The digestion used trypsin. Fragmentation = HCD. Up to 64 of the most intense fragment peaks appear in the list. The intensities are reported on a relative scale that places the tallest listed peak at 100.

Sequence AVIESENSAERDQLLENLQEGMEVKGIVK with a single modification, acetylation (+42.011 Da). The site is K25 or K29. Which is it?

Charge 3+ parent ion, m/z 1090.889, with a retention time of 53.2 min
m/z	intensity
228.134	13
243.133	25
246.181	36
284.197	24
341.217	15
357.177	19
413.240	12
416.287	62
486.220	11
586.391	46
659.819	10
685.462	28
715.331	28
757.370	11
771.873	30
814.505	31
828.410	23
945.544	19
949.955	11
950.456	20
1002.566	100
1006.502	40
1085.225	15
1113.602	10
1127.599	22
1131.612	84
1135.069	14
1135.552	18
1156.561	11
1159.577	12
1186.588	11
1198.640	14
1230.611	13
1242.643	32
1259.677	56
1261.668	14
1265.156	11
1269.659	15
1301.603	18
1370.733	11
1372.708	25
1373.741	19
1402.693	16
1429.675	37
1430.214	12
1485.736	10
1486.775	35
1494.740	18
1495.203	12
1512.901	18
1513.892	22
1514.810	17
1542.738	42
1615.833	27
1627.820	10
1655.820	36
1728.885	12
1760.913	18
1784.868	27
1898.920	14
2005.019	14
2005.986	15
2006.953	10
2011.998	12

Site: K25. Peptide: AVIESENSAERDQLLENLQEGMEVK[Acetyl]GIVK. Evidence: y2 at 246.181 and y4 at 416.287. Fits K25. Does not fit K29.

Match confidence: highly likely
What each peak is: 228.13 int. NL, 243.13 int. IE, 246.18 y2, 284.20 b3, 341.22 int. K[Acetyl]GI, 357.18 int. DQL, 413.24 b4, 416.29 y4, 586.39 y5, 685.46 y6, 715.33 b13^2, 771.87 b14^2, 814.51 y7, 828.41 b15^2, 945.54 y8, 949.96 b17^2, 950.46 b17^2 13C, 1002.57 y9, 1006.50 b18^2, 1085.23 p-NH3^3, 1113.60 y10-H2O, 1131.61 y10, 1242.64 y11-NH3, 1259.68 y11, 1301.60 b12, 1485.74 y26-NH3^2, 1542.74 b14, 1615.83 y14, 1627.82 a15, 1655.82 b15, 1784.87 b16, 1898.92 b17, 2012.00 b18